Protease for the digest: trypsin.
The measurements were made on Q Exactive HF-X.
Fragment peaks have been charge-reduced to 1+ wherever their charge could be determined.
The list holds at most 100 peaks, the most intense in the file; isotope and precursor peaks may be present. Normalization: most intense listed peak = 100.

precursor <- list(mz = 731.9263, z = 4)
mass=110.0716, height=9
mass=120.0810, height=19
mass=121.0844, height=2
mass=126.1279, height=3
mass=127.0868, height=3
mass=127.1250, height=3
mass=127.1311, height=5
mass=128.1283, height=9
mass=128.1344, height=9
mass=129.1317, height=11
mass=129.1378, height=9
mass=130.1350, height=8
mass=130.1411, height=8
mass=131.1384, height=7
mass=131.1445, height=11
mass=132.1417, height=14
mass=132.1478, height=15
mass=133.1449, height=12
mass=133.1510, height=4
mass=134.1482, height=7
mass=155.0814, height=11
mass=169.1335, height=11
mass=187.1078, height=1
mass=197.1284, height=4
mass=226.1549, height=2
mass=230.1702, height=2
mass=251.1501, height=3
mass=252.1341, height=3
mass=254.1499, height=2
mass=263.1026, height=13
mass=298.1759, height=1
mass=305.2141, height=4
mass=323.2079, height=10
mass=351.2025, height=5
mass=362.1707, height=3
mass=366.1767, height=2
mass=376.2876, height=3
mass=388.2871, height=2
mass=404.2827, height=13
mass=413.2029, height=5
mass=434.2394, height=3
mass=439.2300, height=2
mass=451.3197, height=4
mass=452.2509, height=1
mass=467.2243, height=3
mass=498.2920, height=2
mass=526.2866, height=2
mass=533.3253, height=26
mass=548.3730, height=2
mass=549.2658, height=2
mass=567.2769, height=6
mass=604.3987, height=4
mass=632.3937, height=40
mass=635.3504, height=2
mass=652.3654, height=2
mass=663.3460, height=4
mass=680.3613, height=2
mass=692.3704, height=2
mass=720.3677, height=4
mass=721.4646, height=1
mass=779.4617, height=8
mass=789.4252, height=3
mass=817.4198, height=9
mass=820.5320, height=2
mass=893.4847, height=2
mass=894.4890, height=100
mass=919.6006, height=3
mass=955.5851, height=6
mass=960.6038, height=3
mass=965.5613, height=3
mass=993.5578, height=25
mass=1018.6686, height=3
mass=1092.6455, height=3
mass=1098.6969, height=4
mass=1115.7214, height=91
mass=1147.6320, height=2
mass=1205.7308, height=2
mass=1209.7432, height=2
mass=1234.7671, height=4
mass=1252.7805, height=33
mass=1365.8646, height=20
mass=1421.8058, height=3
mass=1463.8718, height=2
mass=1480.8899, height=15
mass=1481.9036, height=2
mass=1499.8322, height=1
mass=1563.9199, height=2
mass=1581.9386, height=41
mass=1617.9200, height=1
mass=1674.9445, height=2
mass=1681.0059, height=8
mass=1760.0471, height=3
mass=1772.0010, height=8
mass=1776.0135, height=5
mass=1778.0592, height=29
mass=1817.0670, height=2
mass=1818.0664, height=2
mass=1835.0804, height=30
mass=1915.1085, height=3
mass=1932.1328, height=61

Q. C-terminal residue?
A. Lysine, i.e. K.

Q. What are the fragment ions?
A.
451.3197	y1
721.4646	y3
820.5320	y4
919.6006	y5
1018.6686	y6
1115.7214	y7
1252.7805	y8
1365.8646	y9
1480.8899	y10
1581.9386	y11
1681.0059	y12
1778.0592	y13
1835.0804	y14
1932.1328	y15
404.2827	b1
533.3253	b2
632.3937	b3
779.4617	b4
894.4890	b5
993.5578	b6
1147.6320	b8
1098.6969	y7-NH3
1463.8718	y10-NH3
1563.9199	y11-H2O
1760.0471	y13-H2O
1817.0670	y14-H2O
1915.1085	y15-NH3
376.2876	a1
604.3987	a3
965.5613	a6
127.0868	int(PG-CO)
155.0814	int(PG)
169.1335	int(VP-CO)
197.1284	int(VP)
251.1501	int(LH)
252.1341	int(PGP)
254.1499	int(VPG)
263.1026	int(FD)
298.1759	int(PVT)
351.2025	int(VPGP)
362.1707	int(VFD)
366.1767	int(DLH)
413.2029	int(PVTD)
452.2509	int(PGPVT)
467.2243	int(TDLH)
526.2866	int(PVTDL)
567.2769	int(PGPVTD)
663.3460	int(PVTDLH)
110.0716	imm. H
120.0810	imm. F
305.2141	cleaved tag
126.1279	tag reporter
127.1250	tag reporter
127.1311	tag reporter
128.1283	tag reporter
128.1344	tag reporter
129.1317	tag reporter
129.1378	tag reporter
130.1350	tag reporter
130.1411	tag reporter
131.1384	tag reporter
131.1445	tag reporter
132.1417	tag reporter
132.1478	tag reporter
133.1449	tag reporter
133.1510	tag reporter
134.1482	tag reporter
121.0844	imm. F M+1
1481.9036	y10 M+1
1818.0664	y14-H2O M+1

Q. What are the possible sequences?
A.
1) [+304.2071]-VEVFDVPGPVTDLHPVVVNRK[+304.2071] [99%]

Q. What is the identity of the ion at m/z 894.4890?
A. The ion b5 accounts for m/z 894.4890: the first 5 residues (VEVFD), charge 1+.

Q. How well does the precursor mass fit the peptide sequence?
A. Referenced to the computed m/z of 731.9268, the error is -0.7 ppm.

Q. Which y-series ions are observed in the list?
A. y1, y3, y4, y5, y6, y7, y8, y9, y10, y11, y12, y13, y14 and y15.